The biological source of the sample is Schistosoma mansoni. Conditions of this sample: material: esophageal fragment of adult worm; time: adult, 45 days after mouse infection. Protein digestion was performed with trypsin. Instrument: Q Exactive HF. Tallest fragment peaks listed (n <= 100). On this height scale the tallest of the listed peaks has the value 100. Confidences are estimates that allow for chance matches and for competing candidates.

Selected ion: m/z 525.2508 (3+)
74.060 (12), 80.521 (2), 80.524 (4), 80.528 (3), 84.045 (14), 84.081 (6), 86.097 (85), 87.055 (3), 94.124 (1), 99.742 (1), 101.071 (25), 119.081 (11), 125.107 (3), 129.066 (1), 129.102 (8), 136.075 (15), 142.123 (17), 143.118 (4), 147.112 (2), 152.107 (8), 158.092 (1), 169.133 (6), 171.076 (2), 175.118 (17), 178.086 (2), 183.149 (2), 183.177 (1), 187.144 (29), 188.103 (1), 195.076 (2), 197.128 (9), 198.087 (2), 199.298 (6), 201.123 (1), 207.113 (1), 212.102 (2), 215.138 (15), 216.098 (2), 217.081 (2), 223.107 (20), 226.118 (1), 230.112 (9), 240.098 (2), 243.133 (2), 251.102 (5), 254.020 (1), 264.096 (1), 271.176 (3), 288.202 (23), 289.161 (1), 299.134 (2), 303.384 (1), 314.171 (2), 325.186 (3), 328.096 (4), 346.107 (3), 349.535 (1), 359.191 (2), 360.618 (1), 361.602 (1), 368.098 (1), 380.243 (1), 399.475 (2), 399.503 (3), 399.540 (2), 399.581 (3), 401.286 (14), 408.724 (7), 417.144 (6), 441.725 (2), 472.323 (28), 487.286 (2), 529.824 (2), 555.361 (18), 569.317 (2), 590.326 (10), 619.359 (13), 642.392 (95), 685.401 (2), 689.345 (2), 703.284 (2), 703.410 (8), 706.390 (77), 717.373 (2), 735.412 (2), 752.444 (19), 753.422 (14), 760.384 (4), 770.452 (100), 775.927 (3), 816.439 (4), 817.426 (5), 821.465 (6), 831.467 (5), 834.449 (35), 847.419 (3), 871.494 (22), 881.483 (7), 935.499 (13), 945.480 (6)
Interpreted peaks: y1 (147.112), y1^2 (74.060), y3 (359.191), y4 (487.286), y6 (689.345), y7 (760.384), y8 (847.419), b2 (251.102), y1-H2O (129.102), a2 (223.107), immonium E-H2O (84.045), immonium K-NH3 (84.081), immonium L/I (86.097), immonium Y (136.075)
Sequence: SYIEAYSASDKPDK
Posterior probability: 99%
Next best: none
Modified residues: none | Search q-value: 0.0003 | Residues the ladder does not order: S1-Y2, I3-Y6, S9-D10, P12-D13
Further peaks fit a co-eluting peptide: LTQSM[Oxidation]AIIR, 2+, precursor 524.79. Ions: y1 (175.118), b2 (215.138), y2 (288.202), y3 (401.286), y4 (472.323), y5 (619.359), y6 (706.390), y7 (834.449), y8 (935.499)